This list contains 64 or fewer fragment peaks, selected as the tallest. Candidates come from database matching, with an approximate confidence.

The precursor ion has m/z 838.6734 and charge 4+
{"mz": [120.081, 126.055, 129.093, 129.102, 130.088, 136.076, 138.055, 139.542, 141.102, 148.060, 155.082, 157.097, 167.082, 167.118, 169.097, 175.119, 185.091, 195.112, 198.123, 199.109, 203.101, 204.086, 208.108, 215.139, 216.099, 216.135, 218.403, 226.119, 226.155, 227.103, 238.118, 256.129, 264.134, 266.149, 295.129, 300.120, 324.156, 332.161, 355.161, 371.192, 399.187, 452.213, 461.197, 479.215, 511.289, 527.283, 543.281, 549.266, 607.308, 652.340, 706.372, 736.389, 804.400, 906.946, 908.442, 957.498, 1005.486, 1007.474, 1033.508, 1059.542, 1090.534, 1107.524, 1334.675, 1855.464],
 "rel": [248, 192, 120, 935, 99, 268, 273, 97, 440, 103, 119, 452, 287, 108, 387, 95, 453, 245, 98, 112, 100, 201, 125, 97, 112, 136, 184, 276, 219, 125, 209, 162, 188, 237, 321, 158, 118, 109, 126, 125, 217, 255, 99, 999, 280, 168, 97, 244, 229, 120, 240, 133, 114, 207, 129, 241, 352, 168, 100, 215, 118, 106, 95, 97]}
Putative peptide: APSPPPEQPPTSKPQPPAPKSETPSDVKPSFE
Probability correct: 90%
Next best: none
Modified residues: none
Elemental formula: C150H231N37O50
Mass error: -0.8 ppm
Explained intensity: 46%
Observed mass: 3350.664 Da
What each peak is: 120.081 [F immonium] | 141.102 [a2] | 148.060 [y1] | 169.097 [b2] | 238.118 [b3-H2O] | 256.129 [b3] | 266.149 [PPA internal] | 295.129 [y2] | 300.120 [PSD internal] | 324.156 [PPE internal] | 332.161 [PSF internal] | 355.161 [PEQ internal] | 399.187 [PSDV internal] | 452.213 [PPEQ internal] | 461.197 [y4-H2O] | 479.215 [y4] | 511.289 [PPTSK internal] | 527.283 [PSDVK internal] | 549.266 [PPPEQ internal] | 607.308 [y5] | 706.372 [y6] | 804.400 [b8] | 906.946 [y17(2+)] | 908.442 [y8] | 1005.486 [y9]

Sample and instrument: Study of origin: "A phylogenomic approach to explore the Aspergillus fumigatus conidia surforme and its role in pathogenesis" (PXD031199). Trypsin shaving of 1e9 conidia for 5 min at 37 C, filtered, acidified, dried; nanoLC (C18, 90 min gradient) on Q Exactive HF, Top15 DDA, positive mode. Sample details: material: conidial surface peptides (trypsin shaving); medium: potato dextrose agar. Digestion of the proteins employed trypsin. Acquisition instrument: Q Exactive HF.